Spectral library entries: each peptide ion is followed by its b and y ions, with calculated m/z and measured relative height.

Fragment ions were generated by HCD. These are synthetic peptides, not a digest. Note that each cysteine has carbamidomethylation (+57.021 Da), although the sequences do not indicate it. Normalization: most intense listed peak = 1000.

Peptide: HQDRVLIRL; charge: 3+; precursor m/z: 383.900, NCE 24
[
132.1019(23) = y1
201.1472(7) = y3++
266.1248(43) = b2
269.1300(59) = b4++
288.2030(16) = y2
318.6642(8) = b5++
375.2063(43) = b6++
381.1517(64) = b3
385.2740(187) = y6++
401.2871(74) = y3
431.7483(28) = b7++
442.7874(205) = y7++
506.8167(1000) = y8++
514.3712(69) = y4
613.4396(44) = y5
]

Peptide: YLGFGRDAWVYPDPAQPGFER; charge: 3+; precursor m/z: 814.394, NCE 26
[
175.1190(90) = y1
277.1547(122) = b2
304.1616(54) = y2
334.1761(51) = b3
451.2299(401) = y3
508.7434(73) = y9++
533.7589(93) = b9++
557.2698(626) = y10++
583.2931(162) = b10++
605.3042(321) = y5
638.8015(313) = y11++
664.8248(109) = b11++
733.3628(101) = y6
880.4312(66) = b8
901.4526(766) = y8
918.9388(62) = b16++
1016.4796(98) = y9
1066.5105(263) = b9
1083.0135(270) = y19++
1113.5323(1000) = y10
1165.5789(564) = b10
1276.5957(115) = y11
1328.6422(650) = b11
1540.7219(109) = b13
]

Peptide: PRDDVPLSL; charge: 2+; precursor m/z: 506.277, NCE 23
[
132.1019(146) = y1
219.1339(740) = y2
254.1611(6) = b2
292.1454(7) = b5++
332.2180(9) = y3
340.6718(444) = b6++
369.1881(6) = b3
397.2138(199) = b7++
429.2708(311) = y4
440.7298(485) = b8++
484.2150(62) = b4
528.3392(6) = y5
583.2834(639) = b5
680.3362(20) = b6
793.4203(1000) = b7
880.4523(202) = b8
]

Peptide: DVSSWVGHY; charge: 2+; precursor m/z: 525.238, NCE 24
[
182.0812(25) = y1
215.1026(388) = b2
302.1347(74) = b3
319.1401(22) = y2
331.1583(16) = y5++
374.6743(6) = y6++
376.1616(124) = y3
389.1667(15) = b4
418.1903(59) = y7++
467.7245(10) = y8++
475.2299(116) = y4
575.2460(19) = b5
661.3093(141) = y5
674.3144(21) = b6
748.3413(173) = y6
835.3734(1000) = y7
]

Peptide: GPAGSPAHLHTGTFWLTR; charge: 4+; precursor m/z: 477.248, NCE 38
[
155.0815(422) = b2
175.1190(463) = y1
226.1186(102) = b3
276.1666(430) = y2
283.1401(61) = b4
370.1721(17) = b5
389.2507(1000) = y3
538.2620(15) = b7
575.3300(697) = y4
616.3328(26) = y10++
722.3984(202) = y5
788.4050(20) = b9
823.4461(84) = y6
880.4676(125) = y7
981.5153(116) = y8
1118.5741(162) = y9
1231.6582(58) = y10
]

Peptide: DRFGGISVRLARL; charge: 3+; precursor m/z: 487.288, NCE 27
[
132.1019(294) = y1
272.1353(162) = b2
359.2401(126) = y3
472.3242(131) = y4
492.8193(95) = y9++
494.7698(143) = b9++
521.3300(212) = y10++
533.2466(170) = b5
594.8642(1000) = y11++
646.3307(219) = b6
733.3628(133) = b7
]

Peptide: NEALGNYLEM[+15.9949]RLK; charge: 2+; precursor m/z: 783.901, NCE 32
[
147.1128(49) = y1
244.0928(1000) = b2
260.1969(24) = y2
315.1299(994) = b3
416.2980(60) = y3
428.2140(67) = b4
484.7653(9) = y7++
485.2354(24) = b5
541.7868(15) = y8++
563.3334(94) = y4
570.2975(90) = y9++
599.2784(26) = b6
626.8395(110) = y10++
662.3581(153) = y11++
692.3760(117) = y5
726.8794(38) = y12++
762.3417(48) = b7
805.4600(138) = y6
875.4258(8) = b8
968.5234(93) = y7
1082.5663(79) = y8
1139.5878(384) = y9
1252.6719(130) = y10
1323.7090(90) = y11
1420.6890(11) = b12
]

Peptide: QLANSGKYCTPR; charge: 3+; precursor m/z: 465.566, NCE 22
[
175.1190(75) = y1
242.1499(128) = b2
373.2194(67) = y3
441.2185(360) = y7++
484.7346(697) = y8++
533.2501(424) = y4
541.7560(584) = y9++
577.2746(1000) = y10++
633.8166(209) = y11++
696.3134(217) = y5
]

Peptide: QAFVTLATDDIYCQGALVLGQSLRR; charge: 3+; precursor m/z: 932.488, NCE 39
[
175.1190(1000) = y1
200.1030(481) = b2
347.1714(708) = b3
729.4039(164) = y13++
810.9355(416) = y14++
867.4776(907) = y15++
924.9911(636) = y16++
982.5046(169) = y17++
1033.0284(222) = y18++
1068.5470(463) = y19++
1125.0890(240) = y20++
1175.6128(349) = y21++
]

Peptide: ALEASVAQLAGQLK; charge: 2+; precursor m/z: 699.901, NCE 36
[
147.1128(151) = y1
185.1284(1000) = b2
260.1969(200) = y2
314.1711(449) = b3
385.2082(89) = b4
388.2554(81) = y3
445.2769(572) = y4
472.2402(46) = b5
516.3140(561) = y5
543.3193(12) = y11++
571.3086(21) = b6
629.3981(385) = y6
642.3457(22) = b7
757.4567(254) = y7
770.4043(17) = b8
828.4938(857) = y8
883.4883(13) = b9
927.5622(279) = y9
1014.5942(420) = y10
1085.6313(300) = y11
1214.6740(153) = y12
]

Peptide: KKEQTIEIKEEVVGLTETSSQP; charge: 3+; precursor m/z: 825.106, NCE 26
[
116.0706(1000) = y1
129.1022(250) = b2++
728.4063(302) = b12++
728.4301(302) = b6
777.9405(339) = b13++
806.4512(180) = b14++
857.4727(70) = b7
862.9933(503) = b15++
913.5171(279) = b16++
970.5568(95) = b8
978.0384(325) = b17++
1028.5623(283) = b18++
1072.0782(130) = b19++
1115.5942(182) = b20++
1179.6235(576) = b21++
]

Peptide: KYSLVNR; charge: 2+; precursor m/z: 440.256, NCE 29
[
175.1190(74) = y1
289.1619(35) = y2
292.1656(69) = b2
379.1976(8) = b3
388.2303(86) = y3
492.2816(8) = b4
501.3144(102) = y4
588.3464(1000) = y5
591.3501(10) = b5
705.3930(2) = b6
751.4097(929) = y6
]

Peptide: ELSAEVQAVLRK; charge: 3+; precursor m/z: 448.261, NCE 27
[
147.1128(23) = y1
243.1339(37) = b2
258.1868(16) = y4++
293.7054(16) = y5++
303.2139(40) = y2
330.1660(7) = b3
357.7347(71) = y6++
407.2689(232) = y7++
416.2980(108) = y3
471.7902(445) = y8++
507.3087(381) = y9++
515.3664(113) = y4
530.2457(10) = b5
550.8248(1000) = y10++
586.4035(298) = y5
607.3668(42) = y11++
714.4621(260) = y6
813.5305(96) = y7
942.5731(30) = y8
]